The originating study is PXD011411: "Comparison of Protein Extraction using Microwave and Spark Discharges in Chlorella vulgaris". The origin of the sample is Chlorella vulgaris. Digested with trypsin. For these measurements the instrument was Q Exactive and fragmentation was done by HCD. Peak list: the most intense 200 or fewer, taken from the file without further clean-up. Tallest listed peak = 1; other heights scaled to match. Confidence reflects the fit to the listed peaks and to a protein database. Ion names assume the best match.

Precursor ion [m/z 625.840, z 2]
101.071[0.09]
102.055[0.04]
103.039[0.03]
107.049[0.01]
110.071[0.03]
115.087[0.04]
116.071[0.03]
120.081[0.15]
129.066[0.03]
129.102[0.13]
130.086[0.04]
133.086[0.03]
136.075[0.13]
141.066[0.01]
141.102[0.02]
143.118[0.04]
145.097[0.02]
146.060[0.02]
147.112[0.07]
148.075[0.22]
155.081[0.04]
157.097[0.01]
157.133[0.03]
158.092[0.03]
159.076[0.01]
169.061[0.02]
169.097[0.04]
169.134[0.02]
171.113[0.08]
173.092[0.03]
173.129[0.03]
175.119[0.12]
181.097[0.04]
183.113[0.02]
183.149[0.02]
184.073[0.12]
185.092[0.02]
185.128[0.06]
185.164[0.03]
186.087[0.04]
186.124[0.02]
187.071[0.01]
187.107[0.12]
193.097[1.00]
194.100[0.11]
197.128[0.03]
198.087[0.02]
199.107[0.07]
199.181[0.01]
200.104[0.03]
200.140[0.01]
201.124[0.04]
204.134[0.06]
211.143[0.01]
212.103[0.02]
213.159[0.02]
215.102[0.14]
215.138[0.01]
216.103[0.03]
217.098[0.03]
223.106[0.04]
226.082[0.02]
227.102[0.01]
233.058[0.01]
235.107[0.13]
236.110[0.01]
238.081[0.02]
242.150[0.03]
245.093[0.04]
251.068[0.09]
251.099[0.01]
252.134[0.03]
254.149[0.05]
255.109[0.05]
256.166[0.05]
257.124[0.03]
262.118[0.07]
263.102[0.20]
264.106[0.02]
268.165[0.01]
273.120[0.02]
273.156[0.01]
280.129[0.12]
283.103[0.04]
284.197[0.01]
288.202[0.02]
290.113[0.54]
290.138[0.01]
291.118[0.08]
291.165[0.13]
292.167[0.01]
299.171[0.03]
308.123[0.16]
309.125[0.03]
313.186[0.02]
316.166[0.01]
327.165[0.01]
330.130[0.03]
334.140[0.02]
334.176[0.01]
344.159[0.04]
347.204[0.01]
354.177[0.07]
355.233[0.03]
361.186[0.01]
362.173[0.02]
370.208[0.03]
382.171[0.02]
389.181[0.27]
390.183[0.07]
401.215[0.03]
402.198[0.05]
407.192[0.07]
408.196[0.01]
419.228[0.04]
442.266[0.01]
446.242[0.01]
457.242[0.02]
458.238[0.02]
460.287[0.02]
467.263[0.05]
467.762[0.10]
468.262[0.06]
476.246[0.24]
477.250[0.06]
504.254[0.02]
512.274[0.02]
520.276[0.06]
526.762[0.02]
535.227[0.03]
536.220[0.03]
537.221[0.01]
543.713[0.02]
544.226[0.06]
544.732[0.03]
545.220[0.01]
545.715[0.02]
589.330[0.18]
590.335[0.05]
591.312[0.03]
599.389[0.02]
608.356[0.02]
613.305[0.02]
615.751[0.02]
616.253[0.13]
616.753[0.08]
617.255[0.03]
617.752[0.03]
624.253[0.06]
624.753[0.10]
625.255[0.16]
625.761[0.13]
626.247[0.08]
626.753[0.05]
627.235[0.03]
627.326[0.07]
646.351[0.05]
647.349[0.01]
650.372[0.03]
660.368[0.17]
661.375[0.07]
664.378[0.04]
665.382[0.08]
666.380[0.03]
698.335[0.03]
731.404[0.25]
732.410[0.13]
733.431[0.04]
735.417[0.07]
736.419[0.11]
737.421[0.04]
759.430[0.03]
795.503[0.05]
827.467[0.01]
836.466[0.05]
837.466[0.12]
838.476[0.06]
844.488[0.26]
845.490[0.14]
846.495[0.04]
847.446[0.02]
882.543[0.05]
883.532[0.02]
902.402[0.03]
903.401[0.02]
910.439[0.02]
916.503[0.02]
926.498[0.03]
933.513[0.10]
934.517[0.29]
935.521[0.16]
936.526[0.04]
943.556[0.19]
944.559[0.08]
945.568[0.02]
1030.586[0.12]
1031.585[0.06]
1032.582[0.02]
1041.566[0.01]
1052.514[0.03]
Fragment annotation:
101.071 → imm. Q
129.102 → y1-H2O
130.086 → y1-NH3
136.075 → imm. Y
143.118 → int LG-CO
147.112 → y1
157.133 → int LA-CO
158.092 → int GQ-CO
171.113 → int LG
185.128 → int LA
185.164 → int VL-CO
186.087 → int GQ
186.124 → y2-H2O
187.107 → y2-NH3
193.097 → a1
194.100 → a1+i
204.134 → y2
213.159 → int VL
242.150 → int ALG
255.109 → int GQS-H2O
256.166 → int LAA
273.120 → int GQS
273.156 → y3-H2O
280.129 → a2
284.197 → int VLA
290.113 → b2-H2O
291.118 → b2-H2O+i
291.165 → y3
292.167 → y3+i
299.171 → int LGQ
308.123 → b2
309.125 → b2+i
313.186 → int AALG
355.233 → int VLAA
370.208 → int ALGQ
389.181 → b3-H2O
390.183 → b3-H2O+i
401.215 → y4-H2O
402.198 → y4-NH3
407.192 → b3
408.196 → b3+i
419.228 → y4
458.238 → y5-H2O
476.246 → y5
477.250 → y5+i
520.276 → b4
589.330 → y6
590.335 → y6+i
591.312 → b5
660.368 → y7
661.375 → y7+i
731.404 → y8
732.410 → y8+i
827.467 → y9-NH3
844.488 → y9
845.490 → y9+i
846.495 → y9+2i
943.556 → y10
944.559 → y10+i
945.568 → y10+2i
1030.586 → y11
1031.585 → y11+i
1032.582 → y11+2i
Candidate: [+57.0215]-YSVLAALGQSGK
Reliability: 85%
Calculated mass: 1249.6667 Da; Share of listed intensity explained: 50%; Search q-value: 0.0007; Protein match: Uncharacterized protein (D9Q98_002867, A0A9D4TUC4); Location: 67-78; Organism: Chlorella vulgaris; Precursor neutral mass: 1249.665 Da; Residues the ladder does not order: none